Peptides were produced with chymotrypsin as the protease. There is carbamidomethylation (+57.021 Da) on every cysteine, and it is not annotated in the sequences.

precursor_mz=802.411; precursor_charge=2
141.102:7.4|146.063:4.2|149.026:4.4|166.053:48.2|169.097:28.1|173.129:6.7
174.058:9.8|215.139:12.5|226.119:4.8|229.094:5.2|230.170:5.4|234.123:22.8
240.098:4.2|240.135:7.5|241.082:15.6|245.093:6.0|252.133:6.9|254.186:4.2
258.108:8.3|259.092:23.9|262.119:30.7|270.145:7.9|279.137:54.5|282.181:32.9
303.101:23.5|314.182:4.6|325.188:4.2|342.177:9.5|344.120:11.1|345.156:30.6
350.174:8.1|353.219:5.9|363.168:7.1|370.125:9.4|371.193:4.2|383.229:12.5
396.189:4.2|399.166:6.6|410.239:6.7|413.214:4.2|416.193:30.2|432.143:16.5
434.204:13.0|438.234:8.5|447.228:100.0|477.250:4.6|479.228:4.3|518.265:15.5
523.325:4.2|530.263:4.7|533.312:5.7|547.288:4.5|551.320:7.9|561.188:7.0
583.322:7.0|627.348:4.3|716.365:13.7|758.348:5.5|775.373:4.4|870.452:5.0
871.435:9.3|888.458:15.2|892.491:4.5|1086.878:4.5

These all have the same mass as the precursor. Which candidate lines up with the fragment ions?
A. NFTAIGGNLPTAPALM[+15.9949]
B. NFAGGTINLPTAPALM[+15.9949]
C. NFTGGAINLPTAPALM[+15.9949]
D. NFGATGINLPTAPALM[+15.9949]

Answer: A
The matched b and y ions number 12 for A, 9 for B, 10 for C and 9 for D.

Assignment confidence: confident
Assignments: 166.05 -> y1, 279.14 -> y2, 350.17 -> y3, 447.23 -> y4, 518.27 -> y5, 716.37 -> y7, 262.12 -> b2, 363.17 -> b3, 434.20 -> b4, 547.29 -> b5, 775.37 -> b8, 888.46 -> b9, 215.14 -> y2-CH4SO, 383.23 -> y4-CH4SO, 245.09 -> b2-NH3, 345.16 -> b3-H2O, 416.19 -> b4-H2O, 530.26 -> b5-NH3, 758.35 -> b8-NH3, 870.45 -> b9-H2O, 871.44 -> b9-NH3, 234.12 -> a2, 141.10 -> internal AP-CO, 169.10 -> internal AP, 229.09 -> internal GGN, 240.14 -> internal APA, 252.13 -> internal PTA-H2O, 270.15 -> internal PTA, 282.18 -> internal PAL, 325.19 -> internal NLP, 342.18 -> internal IGGN, 353.22 -> internal APAL, 438.23 -> internal PTAPA, 551.32 -> internal PTAPAL